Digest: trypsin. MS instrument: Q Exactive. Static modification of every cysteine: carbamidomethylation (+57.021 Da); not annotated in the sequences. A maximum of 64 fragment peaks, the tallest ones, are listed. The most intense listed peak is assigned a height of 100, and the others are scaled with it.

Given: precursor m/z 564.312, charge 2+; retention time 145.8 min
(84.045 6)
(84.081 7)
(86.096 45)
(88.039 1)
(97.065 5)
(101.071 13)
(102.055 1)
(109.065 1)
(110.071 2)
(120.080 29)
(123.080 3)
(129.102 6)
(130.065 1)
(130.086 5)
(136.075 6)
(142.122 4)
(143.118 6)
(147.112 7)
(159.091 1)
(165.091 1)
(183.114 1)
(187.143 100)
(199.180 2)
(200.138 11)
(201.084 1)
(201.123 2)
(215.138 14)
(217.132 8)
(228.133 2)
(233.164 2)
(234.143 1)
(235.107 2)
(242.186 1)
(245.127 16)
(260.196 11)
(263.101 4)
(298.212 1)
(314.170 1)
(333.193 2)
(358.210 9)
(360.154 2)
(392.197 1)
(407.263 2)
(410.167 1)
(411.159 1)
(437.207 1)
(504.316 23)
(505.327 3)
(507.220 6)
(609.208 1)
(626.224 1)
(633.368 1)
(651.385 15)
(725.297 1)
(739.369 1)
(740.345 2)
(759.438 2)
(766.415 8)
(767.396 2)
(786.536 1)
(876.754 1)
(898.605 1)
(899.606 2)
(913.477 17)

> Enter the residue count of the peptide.
9 residues.

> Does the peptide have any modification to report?
No reportable modification.

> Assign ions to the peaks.
147.112 is y1 +K, 260.196 is y2 +L, 407.263 is y3 +F, 504.316 is y4 +P, 651.385 is y5 +F, 766.415 is y6 +D, 913.477 is y7 +F, 215.138 is b2 +TL, 129.102 is y1-H2O, 130.086 is y1-NH3, 242.186 is y2-H2O, 187.143 is a2, 217.132 is internal-FP-CO, 235.107 is internal-FD-CO, 245.127 is internal-FP, 263.101 is internal-FD, 358.210 is internal-PFL, 360.154 is internal-DFP, 392.197 is internal-FPF, 410.167 is internal-FDF, 507.220 is internal-FDFP, 84.081 is imm. K-NH3, 86.096 is imm. L/I, 88.039 is imm. D, 120.080 is imm. F

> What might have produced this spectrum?
TLFDFPFLK (near certain, 99%)

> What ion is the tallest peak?
Peak at m/z 187.143, assigned a2: the first 2 residues (TL), charge 1+, minus CO.

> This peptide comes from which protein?
Protein ABHD13 (MEDL_692, A0A8S3PN29), residues 254 to 262.

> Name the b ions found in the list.
b2.